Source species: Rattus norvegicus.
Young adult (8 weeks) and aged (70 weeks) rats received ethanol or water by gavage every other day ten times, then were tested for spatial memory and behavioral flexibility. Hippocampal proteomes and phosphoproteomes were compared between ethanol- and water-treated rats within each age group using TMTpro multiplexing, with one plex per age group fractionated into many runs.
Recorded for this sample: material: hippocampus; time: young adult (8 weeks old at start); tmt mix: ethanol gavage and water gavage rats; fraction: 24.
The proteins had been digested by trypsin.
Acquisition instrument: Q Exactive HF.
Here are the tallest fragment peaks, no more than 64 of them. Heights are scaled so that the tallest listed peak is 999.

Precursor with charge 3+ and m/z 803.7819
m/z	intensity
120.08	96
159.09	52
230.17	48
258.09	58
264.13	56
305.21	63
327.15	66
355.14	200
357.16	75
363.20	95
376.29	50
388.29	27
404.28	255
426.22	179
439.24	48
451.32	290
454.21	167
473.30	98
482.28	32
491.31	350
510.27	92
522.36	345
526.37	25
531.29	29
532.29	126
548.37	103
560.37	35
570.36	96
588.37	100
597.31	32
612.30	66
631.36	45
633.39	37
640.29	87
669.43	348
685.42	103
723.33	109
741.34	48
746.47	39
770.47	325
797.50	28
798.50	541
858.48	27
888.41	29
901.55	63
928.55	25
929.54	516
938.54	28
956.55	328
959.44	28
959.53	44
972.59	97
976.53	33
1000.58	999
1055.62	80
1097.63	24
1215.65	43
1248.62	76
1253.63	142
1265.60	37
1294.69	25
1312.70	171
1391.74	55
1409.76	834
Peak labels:
m/z 451.32: y1
m/z 522.36: y2
m/z 669.43: y3
m/z 770.47: y4
m/z 956.55: y5
m/z 1055.62: y6
m/z 1215.65: y7
m/z 1312.70: y8
m/z 1409.76: y9
m/z 404.28: b1
m/z 491.31: b2
m/z 588.37: b3
m/z 685.42: b4
m/z 798.50: b5
m/z 929.54: b6
m/z 1000.58: b7
m/z 1097.63: b8
m/z 938.54: y5-H2O
m/z 1294.69: y8-H2O
m/z 1391.74: y9-H2O
m/z 473.30: b2-H2O
m/z 570.36: b3-H2O
m/z 376.29: a1
m/z 560.37: a3
m/z 901.55: a6
m/z 972.59: a7
m/z 258.09: internal PC[+57.0215]
m/z 355.14: internal PPC[+57.0215]
m/z 357.16: internal PC[+57.0215]V
m/z 439.24: internal PPLM
m/z 454.21: internal PPC[+57.0215]V
m/z 510.27: internal PPLMA
m/z 640.29: internal PPC[+57.0215]VW
m/z 741.34: internal PPC[+57.0215]VWT
m/z 120.08: Imm-F
m/z 159.09: Imm-W
m/z 305.21: intact tag
Call: [+304.2071]-VSPPLMAPPC[+57.0215]VWTFAK[+304.2071]
Probability correct: 0.99
Other possibilities: none found
Molecular formula: C101[13C]14H179N21[15N]4O26S2 | Calculated monoisotopic mass: 2408.3246 Da | Intensity explained: 82% | Backbone bonds with an ion: 15 of 15 | Source protein: GOLD domain-containing protein (Tmed8, A0ABK0M1P8) | Protein positions: 153-168 | Species: Rattus norvegicus